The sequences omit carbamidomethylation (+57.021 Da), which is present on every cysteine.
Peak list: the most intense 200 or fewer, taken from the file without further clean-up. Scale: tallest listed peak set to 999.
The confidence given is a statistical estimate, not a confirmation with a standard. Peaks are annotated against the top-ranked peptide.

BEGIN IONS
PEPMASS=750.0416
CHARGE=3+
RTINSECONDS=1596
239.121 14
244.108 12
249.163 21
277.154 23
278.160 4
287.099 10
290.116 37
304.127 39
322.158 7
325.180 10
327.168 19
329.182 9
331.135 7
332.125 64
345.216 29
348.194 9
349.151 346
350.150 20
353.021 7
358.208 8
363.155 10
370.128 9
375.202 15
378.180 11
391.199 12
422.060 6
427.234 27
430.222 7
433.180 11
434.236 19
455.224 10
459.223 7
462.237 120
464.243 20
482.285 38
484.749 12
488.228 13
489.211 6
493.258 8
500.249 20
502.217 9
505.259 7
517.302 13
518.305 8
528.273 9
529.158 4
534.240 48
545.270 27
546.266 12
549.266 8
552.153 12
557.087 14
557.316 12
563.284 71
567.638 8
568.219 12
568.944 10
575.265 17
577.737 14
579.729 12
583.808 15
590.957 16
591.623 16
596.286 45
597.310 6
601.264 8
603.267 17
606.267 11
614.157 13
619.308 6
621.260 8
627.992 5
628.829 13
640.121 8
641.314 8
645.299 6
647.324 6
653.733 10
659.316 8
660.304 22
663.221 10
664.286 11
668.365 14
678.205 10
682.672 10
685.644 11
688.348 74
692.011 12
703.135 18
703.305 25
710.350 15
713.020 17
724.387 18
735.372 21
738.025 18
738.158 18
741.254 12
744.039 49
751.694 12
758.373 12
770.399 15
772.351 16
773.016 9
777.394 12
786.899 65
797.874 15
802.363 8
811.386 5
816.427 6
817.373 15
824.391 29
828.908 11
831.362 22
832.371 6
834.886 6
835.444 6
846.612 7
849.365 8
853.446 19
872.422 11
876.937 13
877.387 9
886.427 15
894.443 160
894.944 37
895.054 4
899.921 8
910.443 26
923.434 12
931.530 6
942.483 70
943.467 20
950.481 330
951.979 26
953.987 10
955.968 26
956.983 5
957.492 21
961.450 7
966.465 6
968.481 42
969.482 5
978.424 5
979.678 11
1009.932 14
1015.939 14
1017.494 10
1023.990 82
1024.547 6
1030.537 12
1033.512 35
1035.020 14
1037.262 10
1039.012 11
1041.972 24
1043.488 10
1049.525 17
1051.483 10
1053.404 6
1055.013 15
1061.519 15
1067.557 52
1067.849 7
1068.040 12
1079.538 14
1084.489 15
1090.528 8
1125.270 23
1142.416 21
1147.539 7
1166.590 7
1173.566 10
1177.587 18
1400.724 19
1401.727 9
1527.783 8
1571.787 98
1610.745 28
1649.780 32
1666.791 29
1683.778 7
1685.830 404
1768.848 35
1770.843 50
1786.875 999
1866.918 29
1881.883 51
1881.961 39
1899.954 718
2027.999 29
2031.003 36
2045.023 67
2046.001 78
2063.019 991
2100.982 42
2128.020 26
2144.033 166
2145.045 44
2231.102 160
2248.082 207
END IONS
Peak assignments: 345.22 (y(3)) | 853.45 (y(7)) | 427.23 (y(7)^2) | 968.48 (y(8)) | 484.75 (y(8)^2) | 1067.56 (y(9)) | 583.81 (y(10)^2) | 1400.72 (y(12)) | 1571.79 (y(14)) | 1685.83 (y(15)) | 1786.88 (y(16)) | 1899.95 (y(17)) | 950.48 (y(17)^2) | 2063.02 (y(18)) | 688.35 (y(18)^3) | 349.15 (b(3)) | 462.24 (b(4)) | 563.28 (b(5)) | 835.44 (y(7)-18) | 1049.53 (y(9)-18) | 777.39 (y(14)-18^2) | 1768.85 (y(16)-18) | 1881.96 (y(17)-18) | 2045.02 (y(18)-18) | 2046.00 (y(18)-17) | 331.14 (b(3)-18) | 332.13 (b(3)-17) | 545.27 (b(5)-18) | 546.27 (b(5)-17) | 659.32 (b(6)-18) | 660.30 (b(6)-17) | 831.36 (b(8)-17) | 978.42 (b(9)-17) | 744.04 (p-18^3) | 277.15 (internal YI) | 329.18 (internal ITN) | 348.19 (internal AYI) | 278.16 (internal YI M+1) | 832.37 (b(8)-17 M+1) | 969.48 (y(8) M+1) | 1401.73 (y(12) M+1)
Putative peptide: NAYITNGNFSVVDENKHTPK
Confidence: 99%
Not ruled out: none close
Modifications: none; Formula: C98H150N28O33; Share of listed intensity explained: 60%; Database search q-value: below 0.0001; Source protein: Translocation and assembly module TamB C-terminal domain-containing protein (SAMN05444388_10262, A0A1M5IEC4)

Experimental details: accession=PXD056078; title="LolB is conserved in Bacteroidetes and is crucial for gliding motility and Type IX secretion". Organism(s): Flavobacterium johnsoniae. Proteolysis was carried out with trypsin. The instrument was timsTOF Pro.